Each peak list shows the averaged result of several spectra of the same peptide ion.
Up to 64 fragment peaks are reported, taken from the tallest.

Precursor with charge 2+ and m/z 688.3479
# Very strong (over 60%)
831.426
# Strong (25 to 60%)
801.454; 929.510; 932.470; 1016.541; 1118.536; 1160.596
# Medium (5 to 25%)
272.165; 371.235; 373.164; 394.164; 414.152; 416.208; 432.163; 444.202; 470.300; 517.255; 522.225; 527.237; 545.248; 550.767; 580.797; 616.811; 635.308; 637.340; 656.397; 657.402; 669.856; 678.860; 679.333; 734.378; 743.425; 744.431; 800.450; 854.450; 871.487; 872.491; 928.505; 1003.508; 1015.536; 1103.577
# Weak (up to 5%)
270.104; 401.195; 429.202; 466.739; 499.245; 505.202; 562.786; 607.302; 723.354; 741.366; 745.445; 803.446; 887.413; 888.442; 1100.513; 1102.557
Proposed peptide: SGIN(+0.98)ATPVIQC(+57.02)SK
Chance of being right: 0.99
Molecular formula: C57H98N16O21S; Residues whose order the peaks leave open: S1-I3, C11-K13
Matched peaks:
* 831.43 = y7+
* 932.47 = y8+
* 1118.54 = y10+
* 545.25 = b6+
* 635.31 = y5+
* 522.23 = y4+
* 679.33 = precursor-H2O++
* 444.20 = b5+
* 416.21 = a5+
* 1003.51 = y9+
* 527.24 = b6-H2O+
* 394.16 = y3+
* 550.77 = y10-H2O++
* 517.26 = a6+
* 734.38 = y6+
* 373.16 = b4+
* 854.45 = b9+
* 505.20 = y4-NH3+
* 741.37 = b8+
* 466.74 = y8++
* 723.35 = b8-H2O+
* 1100.51 = y10-H2O+
* 607.30 = y11-H2O++
* 401.20 = int IN(+0.98)AT

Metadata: The sample is from Zea mays. The technique used to fragment the peptides was CID.